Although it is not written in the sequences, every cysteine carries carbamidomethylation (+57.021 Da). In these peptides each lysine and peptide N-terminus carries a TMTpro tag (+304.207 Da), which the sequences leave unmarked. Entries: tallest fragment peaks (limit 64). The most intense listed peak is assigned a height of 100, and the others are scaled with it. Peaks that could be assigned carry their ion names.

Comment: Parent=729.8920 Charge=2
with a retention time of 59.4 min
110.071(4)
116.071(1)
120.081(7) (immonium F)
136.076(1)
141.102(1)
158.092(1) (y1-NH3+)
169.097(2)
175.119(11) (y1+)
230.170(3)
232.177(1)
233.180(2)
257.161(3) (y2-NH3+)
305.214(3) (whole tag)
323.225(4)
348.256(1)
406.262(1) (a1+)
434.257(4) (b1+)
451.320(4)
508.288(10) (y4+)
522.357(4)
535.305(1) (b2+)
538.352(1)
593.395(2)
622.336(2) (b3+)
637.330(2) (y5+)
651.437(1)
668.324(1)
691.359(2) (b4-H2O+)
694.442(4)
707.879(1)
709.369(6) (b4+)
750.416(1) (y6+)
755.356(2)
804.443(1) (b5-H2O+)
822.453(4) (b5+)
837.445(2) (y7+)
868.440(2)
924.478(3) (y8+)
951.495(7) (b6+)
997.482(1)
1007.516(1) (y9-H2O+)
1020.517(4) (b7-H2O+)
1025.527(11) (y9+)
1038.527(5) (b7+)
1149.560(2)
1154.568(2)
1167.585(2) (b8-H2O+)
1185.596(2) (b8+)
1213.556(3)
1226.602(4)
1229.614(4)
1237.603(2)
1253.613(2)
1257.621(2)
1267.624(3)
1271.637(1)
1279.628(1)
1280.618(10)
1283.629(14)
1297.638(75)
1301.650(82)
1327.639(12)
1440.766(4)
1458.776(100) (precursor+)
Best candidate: ETSSLESFVR
Certainty: almost certain, 99%
Also possible: none
Modifications: only the fixed ones
Formula: C57[13C]7H104N14[15N]2O22
Error: +0.5 ppm
Observed mass: 1457.769 Da

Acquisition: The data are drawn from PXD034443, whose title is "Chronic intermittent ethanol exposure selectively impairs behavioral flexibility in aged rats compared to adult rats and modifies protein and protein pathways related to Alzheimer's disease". The sample was taken from Rattus norvegicus. Recorded for this sample: material: hippocampus; time: aged (70 weeks old at start); tmt mix: ethanol gavage and water gavage rats; fraction: 19. The peptides come from proteins digested with trypsin. The spectra were recorded on Q Exactive HF.